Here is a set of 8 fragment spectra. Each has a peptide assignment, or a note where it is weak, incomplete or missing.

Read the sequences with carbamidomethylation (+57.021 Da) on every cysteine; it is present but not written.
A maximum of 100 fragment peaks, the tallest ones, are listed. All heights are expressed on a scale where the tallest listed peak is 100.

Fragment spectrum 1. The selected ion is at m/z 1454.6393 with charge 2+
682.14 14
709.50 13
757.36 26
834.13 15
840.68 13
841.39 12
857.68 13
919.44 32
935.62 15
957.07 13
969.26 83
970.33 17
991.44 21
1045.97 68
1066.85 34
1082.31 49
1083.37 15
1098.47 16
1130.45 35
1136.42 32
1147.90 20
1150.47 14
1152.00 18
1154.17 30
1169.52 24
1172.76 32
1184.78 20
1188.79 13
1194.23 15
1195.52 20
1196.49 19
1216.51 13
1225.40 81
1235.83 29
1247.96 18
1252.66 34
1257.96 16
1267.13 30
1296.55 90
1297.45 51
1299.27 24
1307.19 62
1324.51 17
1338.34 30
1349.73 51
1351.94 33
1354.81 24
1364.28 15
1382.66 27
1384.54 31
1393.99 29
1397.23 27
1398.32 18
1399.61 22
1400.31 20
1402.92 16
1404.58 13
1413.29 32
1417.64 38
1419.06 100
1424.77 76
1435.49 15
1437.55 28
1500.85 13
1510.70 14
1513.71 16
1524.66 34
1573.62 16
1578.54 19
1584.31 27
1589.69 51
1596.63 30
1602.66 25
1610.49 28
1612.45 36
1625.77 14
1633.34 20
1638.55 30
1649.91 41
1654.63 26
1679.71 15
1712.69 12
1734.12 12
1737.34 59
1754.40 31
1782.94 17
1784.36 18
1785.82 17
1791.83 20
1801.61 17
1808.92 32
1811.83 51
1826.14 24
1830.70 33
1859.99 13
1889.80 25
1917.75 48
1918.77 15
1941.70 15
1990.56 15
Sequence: FFYGPDTYYDNEVTILEMDGQFDK selected as M+1
How sure: 95%
Lower-ranked matches: FFYGPDTYYDN[+0.9840]EVTILEMDGQFDK (confidence 5%)
A deamidated peptide is hard to tell from a heavier isotope of the unmodified one.
Monoisotopic mass: 2906.2633 Da | Observed mass: 2907.264 Da (M+1 peak) | Stretches of unproven order: G4-Y8, E12-V13, E17-K24
Ion assignments for the first candidate: y8 at 969.26, y9 at 1082.31, y10 at 1195.52, y11 at 1296.55, y13 at 1524.66, y14 at 1638.55, y21^2 at 1225.40, y22^2 at 1307.19, b8 at 991.44, b9 at 1154.17, b14 at 1712.69, b9-18 at 1136.42, y8+i at 970.33, y9+i at 1083.37, y11+i at 1297.45

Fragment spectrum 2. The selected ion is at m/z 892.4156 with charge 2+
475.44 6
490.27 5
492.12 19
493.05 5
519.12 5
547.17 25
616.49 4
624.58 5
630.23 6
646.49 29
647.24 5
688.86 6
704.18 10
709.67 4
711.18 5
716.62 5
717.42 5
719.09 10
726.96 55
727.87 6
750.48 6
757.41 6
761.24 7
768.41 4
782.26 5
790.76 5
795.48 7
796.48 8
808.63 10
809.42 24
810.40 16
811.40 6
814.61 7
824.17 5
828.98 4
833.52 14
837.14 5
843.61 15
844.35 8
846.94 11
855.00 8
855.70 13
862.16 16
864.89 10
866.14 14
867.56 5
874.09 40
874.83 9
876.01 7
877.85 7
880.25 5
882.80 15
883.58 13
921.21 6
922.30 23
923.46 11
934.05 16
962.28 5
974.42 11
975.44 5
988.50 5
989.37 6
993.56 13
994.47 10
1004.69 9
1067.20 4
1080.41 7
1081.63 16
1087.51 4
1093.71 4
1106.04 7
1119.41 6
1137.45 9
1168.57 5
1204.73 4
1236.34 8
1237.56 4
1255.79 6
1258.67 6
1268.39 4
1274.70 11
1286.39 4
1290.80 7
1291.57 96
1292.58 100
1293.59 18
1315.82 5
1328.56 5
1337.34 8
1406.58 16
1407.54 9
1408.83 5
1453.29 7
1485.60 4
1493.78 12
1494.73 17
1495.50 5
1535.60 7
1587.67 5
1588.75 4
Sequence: MSASDPNSAIYVTDSPK selected as M+1
How sure: 99%
Monoisotopic mass: 1781.8142 Da | Observed mass: 1782.817 Da (M+1 peak) | Stretches of unproven order: M1-A3, P6-N7, T13-K17
Ion assignments: y5 at 547.17, y7 at 809.42, y8 at 922.30, y9 at 993.56, y10 at 1080.41, y12 at 1291.57, y13 at 1406.58, y13^2 at 704.18, y14 at 1493.78, b5 at 492.12, b10 at 974.42, b11 at 1137.45, b9-17 at 844.35, b11-18 at 1119.41, y6 or y12^2 at 646.49, precursor-18^2 at 882.80, b5+i at 493.05, y7+i at 810.40, y8+i at 923.46, y9+i at 994.47, y13+i at 1407.54

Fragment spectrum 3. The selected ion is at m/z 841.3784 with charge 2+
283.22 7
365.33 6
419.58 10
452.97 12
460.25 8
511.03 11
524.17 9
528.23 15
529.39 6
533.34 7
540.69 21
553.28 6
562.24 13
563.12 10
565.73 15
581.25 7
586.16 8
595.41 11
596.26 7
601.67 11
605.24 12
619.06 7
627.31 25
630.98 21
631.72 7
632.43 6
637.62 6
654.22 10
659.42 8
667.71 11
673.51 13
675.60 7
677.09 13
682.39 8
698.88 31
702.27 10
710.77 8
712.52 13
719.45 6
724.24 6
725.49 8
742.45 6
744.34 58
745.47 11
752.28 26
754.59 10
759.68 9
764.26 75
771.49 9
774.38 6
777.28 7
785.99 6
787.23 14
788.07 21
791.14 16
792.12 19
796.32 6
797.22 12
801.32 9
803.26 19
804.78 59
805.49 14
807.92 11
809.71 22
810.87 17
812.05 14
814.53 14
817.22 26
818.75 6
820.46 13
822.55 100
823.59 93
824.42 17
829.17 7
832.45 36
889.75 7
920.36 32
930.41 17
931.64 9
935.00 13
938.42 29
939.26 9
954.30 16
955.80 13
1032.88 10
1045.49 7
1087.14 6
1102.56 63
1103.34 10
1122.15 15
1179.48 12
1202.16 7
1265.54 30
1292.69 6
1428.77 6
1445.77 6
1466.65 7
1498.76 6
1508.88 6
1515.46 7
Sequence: MLATYGDGEPTDNAAR
How sure: 90%
Monoisotopic mass: 1680.7413 Da | Precursor error: +0.5 ppm | Observed mass: 1680.742 Da | Stretches of unproven order: M1-L2, A3-T4, G8-E9, P10-R16
Ion assignments: y7 at 744.34, y9 at 930.41, y10 at 1045.49, y11 at 1102.56, y12 at 1265.54, y14^2 at 719.45, b7 at 752.28, b9 at 938.42, y5-18 at 528.23, b5-18 at 562.24, b9-18 at 920.36, a7 at 724.24, precursor-18^2 at 832.45, y5-18+i at 529.39, y7+i at 745.47, b9+i at 939.26

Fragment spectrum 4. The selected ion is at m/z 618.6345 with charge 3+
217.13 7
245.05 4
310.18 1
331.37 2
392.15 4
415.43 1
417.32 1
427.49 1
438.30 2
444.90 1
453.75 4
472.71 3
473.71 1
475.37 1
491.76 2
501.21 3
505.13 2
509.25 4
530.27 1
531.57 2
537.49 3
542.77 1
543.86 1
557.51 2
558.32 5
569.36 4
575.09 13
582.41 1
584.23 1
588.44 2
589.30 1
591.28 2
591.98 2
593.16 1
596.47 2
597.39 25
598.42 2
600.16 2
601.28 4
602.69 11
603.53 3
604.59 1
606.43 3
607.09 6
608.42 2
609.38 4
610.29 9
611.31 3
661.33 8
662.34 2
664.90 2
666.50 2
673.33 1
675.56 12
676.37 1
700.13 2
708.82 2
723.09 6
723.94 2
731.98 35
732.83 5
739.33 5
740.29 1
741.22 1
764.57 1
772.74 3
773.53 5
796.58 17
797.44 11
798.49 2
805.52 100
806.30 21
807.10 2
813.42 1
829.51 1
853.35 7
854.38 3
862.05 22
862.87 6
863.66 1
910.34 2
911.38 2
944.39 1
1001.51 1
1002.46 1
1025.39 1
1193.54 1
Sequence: MLM[+15.9949]LRPADGNETAGAYK
How sure: 98%
Monoisotopic mass: 1852.8812 Da | Precursor error: +0.3 ppm | Observed mass: 1852.882 Da | Stretches of unproven order: P6-D8, G14-A15, Y16-K17
Ion assignments: y4 at 438.30, y5 at 509.25, y6 at 610.29, y7 at 739.33, y8 at 853.35, y9 at 910.34, y12^2 at 597.39, y13^2 at 675.56, y14^2 at 731.98, y15^2 at 805.52, y16^2 at 862.05, y16^3 at 575.09, b2 at 245.05, b3 at 392.15, b5 at 661.33, b8^2 at 472.71, b9^2 at 501.21, b10^2 at 558.32, b15^2 at 772.74, y15-18^2 at 796.58, a2 at 217.13, y6+i at 611.31, b5+i at 662.34, y7+i at 740.29

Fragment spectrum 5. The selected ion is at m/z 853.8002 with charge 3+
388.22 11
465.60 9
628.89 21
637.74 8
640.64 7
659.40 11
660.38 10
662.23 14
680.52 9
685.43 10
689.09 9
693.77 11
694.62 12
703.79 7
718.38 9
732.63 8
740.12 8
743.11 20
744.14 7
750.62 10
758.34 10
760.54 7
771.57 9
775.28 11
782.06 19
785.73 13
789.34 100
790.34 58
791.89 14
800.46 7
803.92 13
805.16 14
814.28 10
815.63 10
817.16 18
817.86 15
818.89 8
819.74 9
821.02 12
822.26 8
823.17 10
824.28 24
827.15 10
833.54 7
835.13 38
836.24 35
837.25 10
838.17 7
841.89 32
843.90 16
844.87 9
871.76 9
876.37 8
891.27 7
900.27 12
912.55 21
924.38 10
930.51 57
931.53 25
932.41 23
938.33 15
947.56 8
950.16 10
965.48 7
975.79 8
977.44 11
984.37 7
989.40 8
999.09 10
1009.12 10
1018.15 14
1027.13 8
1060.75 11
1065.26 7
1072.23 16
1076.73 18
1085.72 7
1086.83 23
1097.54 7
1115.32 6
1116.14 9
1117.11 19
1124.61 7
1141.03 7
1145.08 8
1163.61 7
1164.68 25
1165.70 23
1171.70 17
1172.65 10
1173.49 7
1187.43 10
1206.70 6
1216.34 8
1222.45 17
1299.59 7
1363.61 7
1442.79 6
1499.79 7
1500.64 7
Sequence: ALSDHHVLLEGTLLKPNMVTPGSK selected as M+2
How sure: 75%
Lower-ranked matches: another sequence or form (confidence 25%)
Observed mass: 2558.379 Da (M+2 peak)
Ion assignments: y4 at 388.22, y8 at 833.54, y9 at 930.51, y11 at 1171.70, y14 at 1442.79, y22^2 at 1187.43, b7 at 760.54, b14 at 1499.79, b14^2 at 750.62, b20^2 at 1085.72, y9-18 at 912.55, b10-18 at 1097.54, y13^2 or b13^2 at 693.77, y9+i at 931.53, b14+i at 1500.64

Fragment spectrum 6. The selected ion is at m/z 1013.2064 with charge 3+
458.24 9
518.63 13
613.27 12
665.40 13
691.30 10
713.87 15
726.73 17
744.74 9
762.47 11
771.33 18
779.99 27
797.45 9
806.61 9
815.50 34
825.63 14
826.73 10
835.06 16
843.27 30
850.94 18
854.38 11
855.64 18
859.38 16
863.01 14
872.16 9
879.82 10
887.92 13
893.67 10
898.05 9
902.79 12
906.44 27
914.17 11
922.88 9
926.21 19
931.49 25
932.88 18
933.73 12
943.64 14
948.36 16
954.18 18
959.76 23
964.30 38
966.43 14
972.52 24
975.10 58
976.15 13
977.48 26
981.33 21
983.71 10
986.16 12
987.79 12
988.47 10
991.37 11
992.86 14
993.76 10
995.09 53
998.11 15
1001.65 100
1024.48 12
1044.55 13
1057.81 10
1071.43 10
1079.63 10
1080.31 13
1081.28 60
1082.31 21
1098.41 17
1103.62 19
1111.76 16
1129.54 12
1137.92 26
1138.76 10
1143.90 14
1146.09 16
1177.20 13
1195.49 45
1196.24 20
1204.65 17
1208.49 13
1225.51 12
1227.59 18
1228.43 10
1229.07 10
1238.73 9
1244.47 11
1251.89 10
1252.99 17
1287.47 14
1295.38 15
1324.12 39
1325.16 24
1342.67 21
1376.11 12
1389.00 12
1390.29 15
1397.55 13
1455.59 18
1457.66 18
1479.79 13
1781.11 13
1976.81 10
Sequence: QDFGSIDILVHSLANGPEVTKPLLETSR selected as M+1
How sure: 99%
Monoisotopic mass: 3035.5928 Da | Observed mass: 3036.597 Da (M+1 peak) | Stretches of unproven order: Q1-D2, A14-V19, P22-R28
Ion assignments: y7 at 815.50, y8 at 943.64, y9 at 1044.55, y15^2 at 806.61, y16^2 at 863.01, y17^2 at 906.44, y18^2 at 975.10, y19^2 at 1024.48, y20^2 at 1081.28, y21^2 at 1137.92, y22^2 at 1195.49, y23^2 at 1251.89, y24^2 at 1295.38, y25^2 at 1324.12, y26^2 at 1397.55, b11 at 1225.51, b11^2 at 613.27, b21^2 at 1111.76, y27-18^3 at 964.30, b8-17 at 859.38, b9-17 at 972.52

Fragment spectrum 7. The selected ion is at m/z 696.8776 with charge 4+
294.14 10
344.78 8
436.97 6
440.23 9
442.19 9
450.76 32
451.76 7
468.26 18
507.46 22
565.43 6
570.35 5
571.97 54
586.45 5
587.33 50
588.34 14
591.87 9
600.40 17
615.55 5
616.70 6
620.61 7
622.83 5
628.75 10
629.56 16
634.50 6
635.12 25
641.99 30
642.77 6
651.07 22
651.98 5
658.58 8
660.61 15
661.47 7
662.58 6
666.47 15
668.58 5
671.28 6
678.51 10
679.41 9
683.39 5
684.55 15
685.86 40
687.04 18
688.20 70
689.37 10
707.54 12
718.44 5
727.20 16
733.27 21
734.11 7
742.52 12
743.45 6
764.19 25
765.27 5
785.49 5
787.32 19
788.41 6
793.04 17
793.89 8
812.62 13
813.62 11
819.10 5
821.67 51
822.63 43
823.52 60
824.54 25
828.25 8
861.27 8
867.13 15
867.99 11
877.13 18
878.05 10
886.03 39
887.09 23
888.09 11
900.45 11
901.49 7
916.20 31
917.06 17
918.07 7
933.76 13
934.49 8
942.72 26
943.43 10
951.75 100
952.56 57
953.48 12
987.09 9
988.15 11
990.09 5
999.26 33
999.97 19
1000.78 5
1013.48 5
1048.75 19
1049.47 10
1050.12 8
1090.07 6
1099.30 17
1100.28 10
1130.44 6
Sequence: ALNDHHVLLEGTLLKPNMVTPGSGAAK selected as M+1
How sure: 99%
Monoisotopic mass: 2782.4800 Da | Observed mass: 2783.481 Da (M+1 peak) | Stretches of unproven order: A1-L8, K15-T20, P21-K27
Ion assignments: y7 at 587.33, y7^2 at 294.14, y13^2 at 629.56, y14^2 at 685.86, y15^2 at 742.52, y16^2 at 793.04, y17^2 at 821.67, y18^2 at 886.03, y19^2 at 942.72, b8^2 at 450.76, b9 at 1013.48, b10^2 at 571.97, b11^2 at 600.40, b13^2 at 707.54, b6^2 or y8^2 at 344.78, b6 or y8 at 688.20, y9 or b7 at 787.32, b8 or y10-18 at 900.45, y20^2 or b18^2 at 999.26, y21^2 or b19^2 at 1048.75, y7+i at 588.34

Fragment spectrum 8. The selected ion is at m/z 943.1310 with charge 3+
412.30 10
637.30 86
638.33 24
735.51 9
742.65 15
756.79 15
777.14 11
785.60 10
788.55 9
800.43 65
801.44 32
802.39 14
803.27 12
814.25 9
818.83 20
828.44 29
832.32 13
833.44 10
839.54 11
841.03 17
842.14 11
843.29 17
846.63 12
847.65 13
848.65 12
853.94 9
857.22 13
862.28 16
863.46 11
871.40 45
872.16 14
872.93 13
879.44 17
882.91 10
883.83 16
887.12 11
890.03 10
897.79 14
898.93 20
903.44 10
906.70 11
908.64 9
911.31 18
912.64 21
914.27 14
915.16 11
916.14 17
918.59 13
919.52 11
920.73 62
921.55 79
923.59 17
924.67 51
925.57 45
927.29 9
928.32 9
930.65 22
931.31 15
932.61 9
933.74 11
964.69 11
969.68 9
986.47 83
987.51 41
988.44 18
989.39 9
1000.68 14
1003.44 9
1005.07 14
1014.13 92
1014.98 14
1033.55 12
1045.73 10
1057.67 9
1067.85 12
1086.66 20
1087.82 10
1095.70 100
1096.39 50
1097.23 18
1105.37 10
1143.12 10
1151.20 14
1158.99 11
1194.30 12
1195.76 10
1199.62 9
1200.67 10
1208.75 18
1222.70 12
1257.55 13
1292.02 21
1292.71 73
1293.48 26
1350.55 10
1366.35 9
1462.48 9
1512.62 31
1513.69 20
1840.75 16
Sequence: DAVVEALESGHLAGYGGDVWYPQPAPK selected as M+1
How sure: 99%
Monoisotopic mass: 2825.3661 Da | Observed mass: 2826.371 Da (M+1 peak) | Stretches of unproven order: D1-E8, S9-Y15, P22-Q23, P24-A25, P26-K27
Ion assignments: y4 at 412.30, y6 at 637.30, y7 at 800.43, y8 at 986.47, y10 at 1200.67, y11 at 1257.55, y19^2 at 1000.68, b15 at 1512.62, b15^2 at 756.79, b16^2 at 785.60, b18^2 at 871.40, b19 at 1840.75, b19^2 at 920.73, b20^2 at 1014.13, b21^2 at 1095.70, b25^2 at 1292.02, b20-18^2 at 1005.07, b21-18^2 at 1086.66, y6+i at 638.33, y7+i at 801.44, y8+i at 987.51, b15+i at 1513.69

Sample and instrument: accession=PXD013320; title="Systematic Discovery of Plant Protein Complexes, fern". Source species: Ceratopteris richardii. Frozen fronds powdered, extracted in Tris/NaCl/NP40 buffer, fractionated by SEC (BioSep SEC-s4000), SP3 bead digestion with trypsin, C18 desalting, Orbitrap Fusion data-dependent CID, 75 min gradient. Proteolytic enzyme: trypsin. Which instrument? Orbitrap Fusion. Fragments were measured at unit resolution, so match them within 0.5 m/z.